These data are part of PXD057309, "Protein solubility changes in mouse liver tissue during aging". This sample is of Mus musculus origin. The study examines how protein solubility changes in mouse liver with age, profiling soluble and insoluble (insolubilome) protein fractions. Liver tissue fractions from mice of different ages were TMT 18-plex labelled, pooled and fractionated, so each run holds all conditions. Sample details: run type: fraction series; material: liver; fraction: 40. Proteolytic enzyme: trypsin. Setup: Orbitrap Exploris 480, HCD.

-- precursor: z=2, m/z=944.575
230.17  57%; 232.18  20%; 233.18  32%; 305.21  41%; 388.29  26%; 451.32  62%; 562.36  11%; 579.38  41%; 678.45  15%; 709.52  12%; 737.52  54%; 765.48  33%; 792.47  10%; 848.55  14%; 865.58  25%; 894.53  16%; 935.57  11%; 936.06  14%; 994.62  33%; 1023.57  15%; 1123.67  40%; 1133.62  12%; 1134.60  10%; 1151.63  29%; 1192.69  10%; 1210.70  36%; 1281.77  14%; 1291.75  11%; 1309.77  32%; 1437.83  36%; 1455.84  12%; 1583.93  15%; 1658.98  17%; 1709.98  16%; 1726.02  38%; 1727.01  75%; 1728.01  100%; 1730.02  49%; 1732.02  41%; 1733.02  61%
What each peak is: 451.32 y1 | 737.52 b1 | 305.21 whole tag | 579.38 y2 | 1123.67 b4 | 1437.83 b7 | 1210.70 b5 | 994.62 b3 | 765.48 y4 | 1309.77 b6 | 1151.63 y7 | 865.58 b2 | 894.53 y5 | 1023.57 y6 | 678.45 y3 | 848.55 b2-NH3 | 1281.77 a6 | 936.06 prec-NH3++ | 709.52 a1 | 1133.62 y7-H2O | 562.36 y2-NH3 | 1291.75 b6-H2O | 935.57 prec-H2O++ | 1134.60 y7-NH3 | 1192.69 b5-H2O
Top hit: [TMTpro]-K[TMTpro]QEESVQK[TMTpro] (prob. 99%)
PTMs: a TMTpro tag on the N-terminus, a TMTpro tag on K1 and a TMTpro tag on K8 | Molecular formula: C64[13C]21H145N15[15N]6O25 | Explained intensity: 52% | Backbone bonds with an ion: 7 of 7 | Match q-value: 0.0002 | Source protein: ATPase family AAA domain-containing protein 3A (Atad3a, Q925I1) | Location: 157-164 | Order taken from the database: none